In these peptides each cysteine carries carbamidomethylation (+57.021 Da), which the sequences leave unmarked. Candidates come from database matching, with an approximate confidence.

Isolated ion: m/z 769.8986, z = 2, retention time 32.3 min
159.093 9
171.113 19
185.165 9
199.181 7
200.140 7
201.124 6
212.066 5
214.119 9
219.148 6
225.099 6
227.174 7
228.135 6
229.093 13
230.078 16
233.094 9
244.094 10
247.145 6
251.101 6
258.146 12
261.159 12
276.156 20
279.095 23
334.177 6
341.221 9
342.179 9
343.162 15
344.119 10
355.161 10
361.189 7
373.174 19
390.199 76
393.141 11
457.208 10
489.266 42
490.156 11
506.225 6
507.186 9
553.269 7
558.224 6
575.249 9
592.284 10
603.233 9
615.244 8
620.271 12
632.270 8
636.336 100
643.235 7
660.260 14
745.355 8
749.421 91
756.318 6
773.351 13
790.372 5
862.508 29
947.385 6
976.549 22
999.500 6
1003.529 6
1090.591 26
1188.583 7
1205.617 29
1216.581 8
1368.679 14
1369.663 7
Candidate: GIYDNNIIFVNEK
Est. probability: 99%
Elemental formula: C70H107N17O22
Theoretical neutral mass: 1537.7777 Da
Matched intensity: 77%
Bonds covered: 10 of 12
Measured neutral mass: 1537.783 Da
Order not fixed by the main ion series: G1-I2, E12-K13
Peaks accounted for: 171.11 -> b2, 199.18 -> internal II-CO, 200.14 -> internal NI-CO, 214.12 -> internal VN, 219.15 -> internal FV-CO, 227.17 -> internal II, 228.14 -> internal NI, 229.09 -> internal NN, 230.08 -> internal DN, 244.09 -> internal NE, 247.15 -> internal FV, 258.15 -> y2-H2O, 261.16 -> internal IF, 276.16 -> y2, 334.18 -> b3, 341.22 -> internal NII, 342.18 -> internal NNI, 343.16 -> internal VNE, 344.12 -> internal DNN, 361.19 -> internal FVN, 373.17 -> y3-NH3, 390.20 -> y3, 393.14 -> internal YDN, 457.21 -> internal DNNI, 489.27 -> y4, 506.23 -> internal IYDN, 507.19 -> internal YDNN, 636.34 -> y5, 660.26 -> b6-NH3, 749.42 -> y6, 773.35 -> b7-NH3, 790.37 -> b7, 862.51 -> y7, 976.55 -> y8, 1090.59 -> y9, 1188.58 -> y10-NH3, 1205.62 -> y10, 1368.68 -> y11

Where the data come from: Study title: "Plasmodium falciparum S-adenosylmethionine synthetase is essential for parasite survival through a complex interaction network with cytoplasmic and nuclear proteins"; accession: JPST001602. The sample: organism: Plasmodium falciparum; strain: NF54; extract: streptavidin pull-down of biotinylated proteins; method: nanoLC-MS/MS Orbitrap Exploris 480 DDA positive mode. The enzyme used for digestion was trypsin. Dissociation method: HCD.